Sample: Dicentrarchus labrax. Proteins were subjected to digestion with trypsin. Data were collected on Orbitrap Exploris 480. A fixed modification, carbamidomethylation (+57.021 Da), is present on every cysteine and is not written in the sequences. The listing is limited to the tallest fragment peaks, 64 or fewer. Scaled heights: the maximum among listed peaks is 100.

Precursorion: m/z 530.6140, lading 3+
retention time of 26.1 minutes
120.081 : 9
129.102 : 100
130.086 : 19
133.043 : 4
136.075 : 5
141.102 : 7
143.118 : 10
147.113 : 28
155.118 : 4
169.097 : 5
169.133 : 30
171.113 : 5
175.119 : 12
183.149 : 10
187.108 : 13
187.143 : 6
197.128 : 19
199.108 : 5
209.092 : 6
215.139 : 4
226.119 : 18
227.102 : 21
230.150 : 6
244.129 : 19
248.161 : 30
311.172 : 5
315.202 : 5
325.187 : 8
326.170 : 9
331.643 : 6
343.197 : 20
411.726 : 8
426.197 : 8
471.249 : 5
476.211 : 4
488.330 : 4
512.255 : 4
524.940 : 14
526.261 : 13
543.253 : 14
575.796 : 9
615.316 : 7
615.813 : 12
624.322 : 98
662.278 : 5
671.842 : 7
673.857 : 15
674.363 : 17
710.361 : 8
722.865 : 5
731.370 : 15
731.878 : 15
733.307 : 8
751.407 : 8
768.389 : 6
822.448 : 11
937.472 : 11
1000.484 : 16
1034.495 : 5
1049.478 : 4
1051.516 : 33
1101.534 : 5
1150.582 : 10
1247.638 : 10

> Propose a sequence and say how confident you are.
KDVPVNDAFRAETK
P(correct): 99%

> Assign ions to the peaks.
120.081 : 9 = imm(F)
129.102 : 100 = y1-H2O
130.086 : 19 = y1-NH3
133.043 : 4 = unassigned
136.075 : 5 = unassigned
141.102 : 7 = unassigned
143.118 : 10 = unassigned
147.113 : 28 = y1
155.118 : 4 = unassigned
169.097 : 5 = unassigned
169.133 : 30 = internal-VP-CO
171.113 : 5 = unassigned
175.119 : 12 = unassigned
183.149 : 10 = unassigned
187.108 : 13 = unassigned
187.143 : 6 = unassigned
197.128 : 19 = internal-VP
199.108 : 5 = unassigned
209.092 : 6 = unassigned
215.139 : 4 = unassigned
226.119 : 18 = b2-H2O
227.102 : 21 = b2-NH3
230.150 : 6 = y2-H2O
244.129 : 19 = b2
248.161 : 30 = y2
311.172 : 5 = internal-PVN
315.202 : 5 = a3
325.187 : 8 = b3-H2O
326.170 : 9 = b3-NH3
331.643 : 6 = unassigned
343.197 : 20 = b3
411.726 : 8 = y7^2+
426.197 : 8 = internal-PVND
471.249 : 5 = unassigned
476.211 : 4 = unassigned
488.330 : 4 = unassigned
512.255 : 4 = unassigned
524.940 : 14 = parent-NH3^3+
526.261 : 13 = y9^2+
543.253 : 14 = unassigned
575.796 : 9 = y10^2+
615.316 : 7 = y11-H2O^2+
615.813 : 12 = y11-NH3^2+
624.322 : 98 = y11^2+
662.278 : 5 = unassigned
671.842 : 7 = b12^2+
673.857 : 15 = y12^2+
674.363 : 17 = y12^2+ M+1
710.361 : 8 = unassigned
722.865 : 5 = unassigned
731.370 : 15 = y13^2+
731.878 : 15 = y13^2+ M+1
733.307 : 8 = unassigned
751.407 : 8 = y6
768.389 : 6 = b7
822.448 : 11 = y7
937.472 : 11 = y8
1000.484 : 16 = unassigned
1034.495 : 5 = y9-NH3
1049.478 : 4 = unassigned
1051.516 : 33 = y9
1101.534 : 5 = unassigned
1150.582 : 10 = y10
1247.638 : 10 = y11

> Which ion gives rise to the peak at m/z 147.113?
The peak at m/z 147.113 is y1: the last residue (K), charge 1+.

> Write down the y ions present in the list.
y1, y2, y6, y7, y8, y9, y10, y11, y12 and y13.

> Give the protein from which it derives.
Serpin peptidase inhibitor, clade D (heparin cofactor), member 1 (serpind1, A0A8C4F9N2), residues 233 to 246.